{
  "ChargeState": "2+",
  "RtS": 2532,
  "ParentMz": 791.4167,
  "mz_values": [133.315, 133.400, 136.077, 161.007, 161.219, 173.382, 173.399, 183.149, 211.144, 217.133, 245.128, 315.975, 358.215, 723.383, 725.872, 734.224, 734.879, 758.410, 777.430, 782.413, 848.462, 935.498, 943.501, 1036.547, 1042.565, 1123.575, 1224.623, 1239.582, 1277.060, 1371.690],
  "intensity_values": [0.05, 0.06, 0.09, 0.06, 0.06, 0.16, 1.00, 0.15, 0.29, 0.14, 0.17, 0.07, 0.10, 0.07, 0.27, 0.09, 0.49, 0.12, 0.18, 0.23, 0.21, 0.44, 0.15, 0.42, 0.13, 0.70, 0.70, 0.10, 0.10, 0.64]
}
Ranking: {"LPFTSTSAEFNVLR": "very high"}
Chemical formula: C72H112N18O22; Theoretical neutral mass: 1580.8199 Da; Backbone bonds with an ion: 8 of 13; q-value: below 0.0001; Precursor neutral mass: 1580.819 Da; Peptide ends: one end was not made by the enzyme
Annotated peaks: [(183.149, "a2"), (211.144, "b2"), (217.133, "PF-CO internal"), (245.128, "PF internal"), (358.215, "b3"), (725.872, "y13-H2O^2+"), (734.879, "y13^2+"), (777.430, "y6"), (782.413, "parent-H2O^2+"), (848.462, "y7"), (935.498, "y8"), (1036.547, "y9"), (1123.575, "y10"), (1224.623, "y11"), (1371.690, "y12")]

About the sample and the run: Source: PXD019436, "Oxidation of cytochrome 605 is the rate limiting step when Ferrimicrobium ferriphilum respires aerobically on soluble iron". Origin (species): Ferrimicrobium acidiphilum DSM 19497. Experimental condition: run type: fraction series; strain: DSM 19497; material: cells; fraction: basic reverse phase fraction 02. Peptides were generated by digestion with trypsin. Fragmentation by HCD; spectra measured on Orbitrap Fusion.